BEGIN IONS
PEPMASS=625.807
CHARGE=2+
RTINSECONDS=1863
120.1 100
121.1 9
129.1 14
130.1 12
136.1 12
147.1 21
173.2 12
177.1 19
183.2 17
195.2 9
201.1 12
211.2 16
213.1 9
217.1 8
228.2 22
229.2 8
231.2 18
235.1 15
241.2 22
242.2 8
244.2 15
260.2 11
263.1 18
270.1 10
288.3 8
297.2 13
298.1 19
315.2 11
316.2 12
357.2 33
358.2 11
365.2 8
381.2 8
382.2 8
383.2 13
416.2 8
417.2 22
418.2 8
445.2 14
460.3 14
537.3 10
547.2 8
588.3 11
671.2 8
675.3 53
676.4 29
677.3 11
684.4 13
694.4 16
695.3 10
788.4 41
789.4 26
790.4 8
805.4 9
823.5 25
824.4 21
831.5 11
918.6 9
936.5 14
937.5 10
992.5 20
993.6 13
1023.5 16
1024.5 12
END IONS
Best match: EEGFLSQCPIK [99%]
Formula: C55H87N13O18S; Theoretical neutral mass: 1249.6013 Da; Backbone bonds with an ion: 9 of 10; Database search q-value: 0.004; Protein match: Ectonucleotide pyrophosphatase/phosphodiesterase family member 1 (Enpp1, P06802); Position in protein: 589-599; Protein's organism: Mus musculus
Matched peaks: [(120.1, "imm F"), (675.3, "y6+"), (788.4, "y7+"), (357.2, "y3+"), (676.4, "y6+ isotope"), (789.4, "y7+ isotope"), (241.2, "b2-H2O+"), (147.1, "y1+"), (992.5, "y9+"), (298.1, "b3-H2O+"), (231.2, "a2+"), (445.2, "b4-H2O+"), (129.1, "y1-H2O+"), (460.3, "y4+"), (993.6, "y9+ isotope"), (316.2, "b3+"), (358.2, "y3+ isotope"), (260.2, "y2+"), (588.3, "y5+"), (288.3, "a3+")]

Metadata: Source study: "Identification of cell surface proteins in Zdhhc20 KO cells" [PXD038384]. Source organism: Mus musculus. Sample details: material: pancreatic cancer cells; genotype: wild type (parental); extract: cell surface biotinylation enrichment. Enzyme used for proteolysis: trypsin. Recorded with HCD fragmentation (instrument: Orbitrap Fusion Lumos). Fragment tolerance: 0.5 m/z.